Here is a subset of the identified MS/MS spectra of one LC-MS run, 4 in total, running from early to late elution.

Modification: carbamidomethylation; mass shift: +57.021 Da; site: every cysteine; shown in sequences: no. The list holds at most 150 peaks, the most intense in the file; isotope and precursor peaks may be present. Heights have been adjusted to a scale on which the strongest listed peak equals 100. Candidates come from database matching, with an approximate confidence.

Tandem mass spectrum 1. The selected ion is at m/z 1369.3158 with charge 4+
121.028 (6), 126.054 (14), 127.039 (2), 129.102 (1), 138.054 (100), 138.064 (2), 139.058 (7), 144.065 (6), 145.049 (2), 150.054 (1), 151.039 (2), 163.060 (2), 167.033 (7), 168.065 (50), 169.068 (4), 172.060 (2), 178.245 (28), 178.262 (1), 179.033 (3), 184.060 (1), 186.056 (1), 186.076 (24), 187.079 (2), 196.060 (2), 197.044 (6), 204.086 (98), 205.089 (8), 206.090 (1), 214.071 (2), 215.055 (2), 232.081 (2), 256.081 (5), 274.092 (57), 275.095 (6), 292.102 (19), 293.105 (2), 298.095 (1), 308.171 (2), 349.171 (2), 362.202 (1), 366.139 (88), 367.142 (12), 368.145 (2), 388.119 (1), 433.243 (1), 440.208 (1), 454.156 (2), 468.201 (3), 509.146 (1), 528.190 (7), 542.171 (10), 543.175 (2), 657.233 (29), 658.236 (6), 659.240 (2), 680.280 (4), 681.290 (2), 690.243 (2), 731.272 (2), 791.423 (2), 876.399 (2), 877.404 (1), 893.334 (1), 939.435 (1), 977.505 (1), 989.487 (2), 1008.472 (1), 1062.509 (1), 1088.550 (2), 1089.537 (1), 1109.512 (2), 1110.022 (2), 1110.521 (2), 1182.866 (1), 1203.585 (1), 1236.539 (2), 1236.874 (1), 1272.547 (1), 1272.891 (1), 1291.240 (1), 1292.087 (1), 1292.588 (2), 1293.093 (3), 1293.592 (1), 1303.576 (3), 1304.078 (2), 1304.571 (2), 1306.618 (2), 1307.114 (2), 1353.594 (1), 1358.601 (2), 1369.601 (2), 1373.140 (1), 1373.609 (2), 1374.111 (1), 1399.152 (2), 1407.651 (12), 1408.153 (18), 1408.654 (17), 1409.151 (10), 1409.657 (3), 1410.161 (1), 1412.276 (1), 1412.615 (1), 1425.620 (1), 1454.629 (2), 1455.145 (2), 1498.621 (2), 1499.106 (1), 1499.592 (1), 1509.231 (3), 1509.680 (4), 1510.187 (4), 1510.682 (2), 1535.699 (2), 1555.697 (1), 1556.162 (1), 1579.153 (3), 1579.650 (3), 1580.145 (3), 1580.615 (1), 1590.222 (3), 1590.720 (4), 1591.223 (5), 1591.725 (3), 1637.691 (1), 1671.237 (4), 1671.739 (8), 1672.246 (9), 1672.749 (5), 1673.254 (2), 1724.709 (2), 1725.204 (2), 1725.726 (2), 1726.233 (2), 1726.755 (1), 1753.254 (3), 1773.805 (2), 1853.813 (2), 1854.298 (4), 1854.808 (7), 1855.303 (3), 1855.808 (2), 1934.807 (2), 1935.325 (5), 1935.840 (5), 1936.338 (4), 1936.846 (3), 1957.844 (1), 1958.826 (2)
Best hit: LGHCPDPVLVNGEFSSSGPVN(HexNAc5Hex6NeuAc3)VSDK selected as M+2
Estimated probability: 90%
Explained peaks: y_1-H2O at 129.102, HexNAc fragment oxonium at 138.054, HexNAc fragment oxonium M+1 at 139.058, HexNAc fragment oxonium at 144.065, HexNAc-2H2O oxonium at 168.065, HexNAc-2H2O oxonium M+1 at 169.068, HexNAc-H2O oxonium at 186.076, HexNAc-H2O oxonium M+1 at 187.079, HexNAc oxonium at 204.086, HexNAc oxonium M+1 at 205.089, NeuAc-H2O oxonium at 274.092, NeuAc-H2O oxonium M+1 at 275.095, NeuAc oxonium at 292.102, NeuAc oxonium M+1 at 293.105, internal HC at 298.095, b_3 at 308.171, y_3 at 349.171, HexHexNAc oxonium at 366.139, HexHexNAc oxonium M+1 at 367.142, HexHexNAc oxonium M+2 at 368.145, a_4 at 440.208, b_4 at 468.201, Hex2HexNAc oxonium at 528.190, HexHexNAcNeuAc oxonium at 657.233, HexHexNAcNeuAc oxonium M+1 at 658.236, HexHexNAcNeuAc oxonium M+2 at 659.240, b_6 at 680.280, b_8 at 876.399, b_8 M+1 at 877.404, b_9 at 989.487, b_10 at 1088.550, Y1^2 at 1407.651, Y1^2 M+1 at 1408.153, Y1^2 M+2 at 1408.654, Y1^2 M+3 at 1409.151, Y3^2 at 1590.222, Y3^2 M+1 at 1590.720, Y3^2 M+2 at 1591.223, Y3^2 M+3 at 1591.725, Y4^2 at 1671.237, Y4^2 M+1 at 1671.739, Y4^2 M+2 at 1672.246, Y4^2 M+3 at 1672.749

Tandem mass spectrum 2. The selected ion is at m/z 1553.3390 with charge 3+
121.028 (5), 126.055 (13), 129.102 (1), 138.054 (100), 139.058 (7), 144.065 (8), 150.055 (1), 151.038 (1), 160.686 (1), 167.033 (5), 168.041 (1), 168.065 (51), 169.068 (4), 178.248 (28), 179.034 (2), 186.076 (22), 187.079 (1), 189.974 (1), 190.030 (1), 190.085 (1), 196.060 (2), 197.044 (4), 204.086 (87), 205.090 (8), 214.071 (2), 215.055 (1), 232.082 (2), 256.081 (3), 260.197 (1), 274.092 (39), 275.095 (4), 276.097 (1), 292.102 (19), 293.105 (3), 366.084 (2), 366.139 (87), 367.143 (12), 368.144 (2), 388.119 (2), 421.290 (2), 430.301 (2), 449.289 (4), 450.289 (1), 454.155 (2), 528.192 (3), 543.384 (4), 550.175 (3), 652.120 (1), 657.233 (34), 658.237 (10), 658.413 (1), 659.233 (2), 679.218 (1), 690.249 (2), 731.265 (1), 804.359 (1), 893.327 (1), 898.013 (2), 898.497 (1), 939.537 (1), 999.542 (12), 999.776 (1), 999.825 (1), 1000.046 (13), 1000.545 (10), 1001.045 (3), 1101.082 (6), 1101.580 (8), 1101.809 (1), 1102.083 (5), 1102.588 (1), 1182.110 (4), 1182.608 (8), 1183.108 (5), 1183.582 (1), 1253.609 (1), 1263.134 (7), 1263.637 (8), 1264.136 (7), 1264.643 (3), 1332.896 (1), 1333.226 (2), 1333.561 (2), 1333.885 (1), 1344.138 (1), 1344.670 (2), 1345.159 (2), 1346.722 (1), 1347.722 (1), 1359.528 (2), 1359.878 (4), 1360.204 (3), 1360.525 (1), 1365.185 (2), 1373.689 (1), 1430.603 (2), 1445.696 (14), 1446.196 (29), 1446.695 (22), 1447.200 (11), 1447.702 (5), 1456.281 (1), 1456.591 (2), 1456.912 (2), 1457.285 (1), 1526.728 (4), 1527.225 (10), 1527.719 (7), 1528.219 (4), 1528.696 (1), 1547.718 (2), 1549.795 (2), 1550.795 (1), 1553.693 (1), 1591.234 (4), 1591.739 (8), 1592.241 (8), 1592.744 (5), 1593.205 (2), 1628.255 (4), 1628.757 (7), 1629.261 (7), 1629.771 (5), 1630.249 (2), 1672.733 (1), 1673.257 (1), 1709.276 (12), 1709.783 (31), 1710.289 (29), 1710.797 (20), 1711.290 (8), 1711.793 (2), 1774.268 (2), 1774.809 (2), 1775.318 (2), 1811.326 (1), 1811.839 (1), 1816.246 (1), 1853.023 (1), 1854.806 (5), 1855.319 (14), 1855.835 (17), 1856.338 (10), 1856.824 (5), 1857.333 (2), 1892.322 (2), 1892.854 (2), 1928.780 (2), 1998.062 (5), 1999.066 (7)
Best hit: VVLHPN(HexNAc5Hex6NeuAc3)YSQVDIGLIK selected as M+2
Estimated probability: 90%
Explained peaks: y_1-H2O at 129.102, HexNAc fragment oxonium at 138.054, HexNAc fragment oxonium M+1 at 139.058, HexNAc fragment oxonium at 144.065, HexNAc-2H2O oxonium at 168.065, HexNAc-2H2O oxonium M+1 at 169.068, HexNAc-H2O oxonium at 186.076, HexNAc-H2O oxonium M+1 at 187.079, HexNAc oxonium at 204.086, HexNAc oxonium M+1 at 205.090, y_2 at 260.197, NeuAc-H2O oxonium at 274.092, NeuAc-H2O oxonium M+1 at 275.095, NeuAc-H2O oxonium M+2 at 276.097, NeuAc oxonium at 292.102, NeuAc oxonium M+1 at 293.105, HexHexNAc oxonium at 366.139, HexHexNAc oxonium M+1 at 367.143, HexHexNAc oxonium M+2 at 368.144, a_4 at 421.290, y_4 at 430.301, b_4 at 449.289, b_4 M+1 at 450.289, Hex2HexNAc oxonium at 528.192, y_5 at 543.384, HexHexNAcNeuAc oxonium at 657.233, HexHexNAcNeuAc oxonium M+1 at 658.237, y_6 at 658.413, Y0^2 at 898.013, Y1^2 at 999.542, Y1^2 M+1 at 1000.046, Y1^2 M+2 at 1000.545, Y1^2 M+3 at 1001.045, Y2^2 at 1101.082, Y2^2 M+1 at 1101.580, Y2^2 M+2 at 1102.083, Y2^2 M+3 at 1102.588, Y3^2 at 1182.110, Y3^2 M+1 at 1182.608, Y3^2 M+2 at 1183.108, Y4^2 at 1263.134, Y4^2 M+1 at 1263.637, Y4^2 M+2 at 1264.136, Y4^2 M+3 at 1264.643, y_12 at 1346.722, y_12 M+1 at 1347.722, Y1 at 1998.062, Y1 M+1 at 1999.066

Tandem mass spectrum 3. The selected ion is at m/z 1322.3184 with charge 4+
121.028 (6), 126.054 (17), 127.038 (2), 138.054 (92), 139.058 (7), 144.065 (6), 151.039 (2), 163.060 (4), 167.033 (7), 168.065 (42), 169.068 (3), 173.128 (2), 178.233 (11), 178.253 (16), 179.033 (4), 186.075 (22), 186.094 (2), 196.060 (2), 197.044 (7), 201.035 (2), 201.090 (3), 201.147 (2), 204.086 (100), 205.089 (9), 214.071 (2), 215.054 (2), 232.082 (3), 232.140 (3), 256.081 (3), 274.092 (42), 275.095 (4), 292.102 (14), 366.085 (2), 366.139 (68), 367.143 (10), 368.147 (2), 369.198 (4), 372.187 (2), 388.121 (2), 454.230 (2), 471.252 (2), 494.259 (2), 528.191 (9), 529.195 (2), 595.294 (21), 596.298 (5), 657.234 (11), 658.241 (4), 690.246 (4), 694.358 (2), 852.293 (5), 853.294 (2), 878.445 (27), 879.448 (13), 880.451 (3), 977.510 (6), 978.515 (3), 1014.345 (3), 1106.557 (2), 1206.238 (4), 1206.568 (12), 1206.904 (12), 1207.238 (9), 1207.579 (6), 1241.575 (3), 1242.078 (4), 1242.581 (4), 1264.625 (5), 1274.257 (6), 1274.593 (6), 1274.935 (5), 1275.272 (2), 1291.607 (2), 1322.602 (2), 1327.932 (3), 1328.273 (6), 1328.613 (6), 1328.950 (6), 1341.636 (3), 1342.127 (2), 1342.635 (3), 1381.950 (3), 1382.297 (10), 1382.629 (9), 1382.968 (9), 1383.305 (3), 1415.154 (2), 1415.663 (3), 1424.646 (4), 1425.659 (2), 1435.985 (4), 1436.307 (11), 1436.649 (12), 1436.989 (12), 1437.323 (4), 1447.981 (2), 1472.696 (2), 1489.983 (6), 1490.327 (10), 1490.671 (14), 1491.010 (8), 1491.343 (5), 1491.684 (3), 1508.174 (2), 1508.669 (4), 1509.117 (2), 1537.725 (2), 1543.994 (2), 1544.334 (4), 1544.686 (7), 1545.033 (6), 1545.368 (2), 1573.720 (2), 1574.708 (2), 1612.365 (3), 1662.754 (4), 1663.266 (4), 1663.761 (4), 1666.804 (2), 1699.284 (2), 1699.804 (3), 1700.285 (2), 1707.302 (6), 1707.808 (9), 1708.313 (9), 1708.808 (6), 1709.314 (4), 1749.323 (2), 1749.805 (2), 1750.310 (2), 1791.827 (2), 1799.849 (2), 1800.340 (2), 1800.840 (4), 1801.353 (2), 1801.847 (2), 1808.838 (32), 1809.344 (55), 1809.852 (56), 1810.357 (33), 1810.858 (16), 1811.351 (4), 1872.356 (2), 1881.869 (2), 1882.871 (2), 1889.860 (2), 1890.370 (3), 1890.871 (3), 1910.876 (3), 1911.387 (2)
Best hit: SLGNVNFTVSAEALESQELCGTEVPSVPEHGR with an N-glycan of about 1873 Da, composition not settled
Estimated probability: 90%
Explained peaks: HexNAc fragment oxonium at 138.054, HexNAc fragment oxonium M+1 at 139.058, HexNAc fragment oxonium at 144.065, HexNAc-2H2O oxonium at 168.065, HexNAc-2H2O oxonium M+1 at 169.068, a_2 at 173.128, HexNAc-H2O oxonium at 186.075, HexNAc oxonium at 204.086, HexNAc oxonium M+1 at 205.089, y_2 at 232.140, NeuAc-H2O oxonium at 274.092, NeuAc-H2O oxonium M+1 at 275.095, NeuAc oxonium at 292.102, HexHexNAc oxonium at 366.139, HexHexNAc oxonium M+1 at 367.143, HexHexNAc oxonium M+2 at 368.147, y_3 at 369.198, b_4 at 372.187, b_5-NH3 at 454.230, b_5 at 471.252, Hex2HexNAc oxonium at 528.191, Hex2HexNAc oxonium M+1 at 529.195, y_5 at 595.294, y_5 M+1 at 596.298, HexHexNAcNeuAc oxonium at 657.234, HexHexNAcNeuAc oxonium M+1 at 658.241, y_6 at 694.358, y_8 at 878.445, y_8 M+1 at 879.448, y_8 M+2 at 880.451, y_9 at 977.510, y_9 M+1 at 978.515, y_10 at 1106.557, Y1^3 at 1206.238, Y1^3 M+1 at 1206.568, Y1^3 M+2 at 1206.904, Y1^3 M+3 at 1207.238, y_23^2 at 1241.575, y_23^2 M+1 at 1242.078, y_23^2 M+2 at 1242.581, y_12 at 1264.625, Y3^3 at 1327.932, Y3^3 M+1 at 1328.273, Y3^3 M+2 at 1328.613, Y3^3 M+3 at 1328.950, y_25^2 at 1341.636, y_25^2 M+1 at 1342.127, y_25^2 M+2 at 1342.635, Y4^3 at 1381.950, y_26^2 at 1415.154, y_26^2 M+1 at 1415.663, y_13 at 1424.646, y_13 M+1 at 1425.659, Y5^3 at 1435.985, y_14 at 1537.725, Y0^2 at 1707.302, Y0^2 M+1 at 1707.808, Y0^2 M+2 at 1708.313, Y0^2 M+3 at 1708.808, Y1^2 at 1808.838, Y1^2 M+1 at 1809.344, Y1^2 M+2 at 1809.852, Y1^2 M+3 at 1810.357, y_17 at 1881.869, y_17 M+1 at 1882.871

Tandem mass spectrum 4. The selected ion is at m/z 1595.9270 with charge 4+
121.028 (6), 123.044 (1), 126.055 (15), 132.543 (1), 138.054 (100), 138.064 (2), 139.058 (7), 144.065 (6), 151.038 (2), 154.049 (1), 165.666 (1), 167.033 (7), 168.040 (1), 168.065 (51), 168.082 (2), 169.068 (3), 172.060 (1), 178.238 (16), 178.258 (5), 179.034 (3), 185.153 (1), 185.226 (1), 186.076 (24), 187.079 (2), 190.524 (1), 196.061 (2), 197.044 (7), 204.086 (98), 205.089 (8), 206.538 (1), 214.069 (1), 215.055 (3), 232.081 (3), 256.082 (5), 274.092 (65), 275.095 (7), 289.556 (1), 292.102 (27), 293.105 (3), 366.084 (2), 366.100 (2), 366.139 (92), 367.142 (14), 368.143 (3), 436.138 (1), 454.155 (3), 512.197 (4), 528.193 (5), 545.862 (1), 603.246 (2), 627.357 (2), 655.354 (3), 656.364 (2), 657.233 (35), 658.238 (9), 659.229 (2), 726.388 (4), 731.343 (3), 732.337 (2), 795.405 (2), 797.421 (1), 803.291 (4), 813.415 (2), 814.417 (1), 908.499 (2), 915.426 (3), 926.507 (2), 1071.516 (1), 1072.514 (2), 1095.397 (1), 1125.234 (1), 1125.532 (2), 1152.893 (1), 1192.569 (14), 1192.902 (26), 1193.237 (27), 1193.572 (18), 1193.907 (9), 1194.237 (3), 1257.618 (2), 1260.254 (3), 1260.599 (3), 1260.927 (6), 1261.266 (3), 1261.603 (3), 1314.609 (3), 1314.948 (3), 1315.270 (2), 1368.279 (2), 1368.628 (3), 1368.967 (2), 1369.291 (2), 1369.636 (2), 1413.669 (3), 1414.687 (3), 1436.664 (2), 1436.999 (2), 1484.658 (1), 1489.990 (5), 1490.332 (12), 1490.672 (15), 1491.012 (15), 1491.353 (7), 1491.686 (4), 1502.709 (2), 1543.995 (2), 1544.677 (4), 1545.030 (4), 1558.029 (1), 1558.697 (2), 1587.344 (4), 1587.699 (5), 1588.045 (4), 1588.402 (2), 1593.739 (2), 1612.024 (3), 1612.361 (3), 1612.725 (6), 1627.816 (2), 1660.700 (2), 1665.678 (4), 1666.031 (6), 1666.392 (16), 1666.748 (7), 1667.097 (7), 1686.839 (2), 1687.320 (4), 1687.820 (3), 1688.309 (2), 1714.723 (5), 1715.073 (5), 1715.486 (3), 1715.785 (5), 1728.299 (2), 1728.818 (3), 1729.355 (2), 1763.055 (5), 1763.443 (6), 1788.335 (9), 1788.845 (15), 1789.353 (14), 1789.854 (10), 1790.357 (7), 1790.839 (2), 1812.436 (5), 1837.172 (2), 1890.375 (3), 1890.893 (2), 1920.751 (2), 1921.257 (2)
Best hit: FSLLGHASISCTVEN(HexNAc5Hex6Fuc1NeuAc3)ETIGVWRPSPPTCEK selected as M+1
Estimated probability: 90%
Explained peaks: HexNAc fragment oxonium at 138.054, HexNAc fragment oxonium M+1 at 139.058, HexNAc fragment oxonium at 144.065, HexNAc-2H2O oxonium at 168.065, HexNAc-2H2O oxonium M+1 at 169.068, HexNAc-H2O oxonium at 186.076, HexNAc-H2O oxonium M+1 at 187.079, HexNAc oxonium at 204.086, HexNAc oxonium M+1 at 205.089, NeuAc-H2O oxonium at 274.092, NeuAc-H2O oxonium M+1 at 275.095, NeuAc oxonium at 292.102, NeuAc oxonium M+1 at 293.105, HexHexNAc oxonium at 366.139, HexHexNAc oxonium M+1 at 367.142, HexHexNAc oxonium M+2 at 368.143, HexHexNAcFuc oxonium at 512.197, Hex2HexNAc oxonium at 528.193, a_6 at 627.357, b_6 at 655.354, HexHexNAcNeuAc oxonium at 657.233, HexHexNAcNeuAc oxonium M+1 at 658.238, b_7 at 726.388, y_6 at 731.343, b_8-H2O at 795.405, b_8 at 813.415, b_8 M+1 at 814.417, b_9-H2O at 908.499, y_8 at 915.426, b_9 at 926.507, y_9 at 1071.516, y_9 M+1 at 1072.514, Y1^3 at 1192.569, Y1^3 M+1 at 1192.902, Y1^3 M+2 at 1193.237, Y1^3 M+3 at 1193.572, y_10 at 1257.618, Y2^3 at 1260.254, Y4^3 at 1368.279, y_12 at 1413.669, b_14 at 1502.709, y_14 at 1627.816, Y0^2 at 1686.839, Y1^2 at 1788.335, Y1^2 M+1 at 1788.845, Y1^2 M+2 at 1789.353, Y1^2 M+3 at 1789.854

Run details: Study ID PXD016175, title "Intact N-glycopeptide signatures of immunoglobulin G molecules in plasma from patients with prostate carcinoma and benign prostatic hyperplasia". Sample conditions: organism: Homo sapiens; material: blood plasma, purified IgG; clinical group: prostate carcinoma; extract: HILIC N-glycopeptide enrichment. Proteolysis was carried out with trypsin. Run on Orbitrap Fusion Lumos, fragmented with HCD.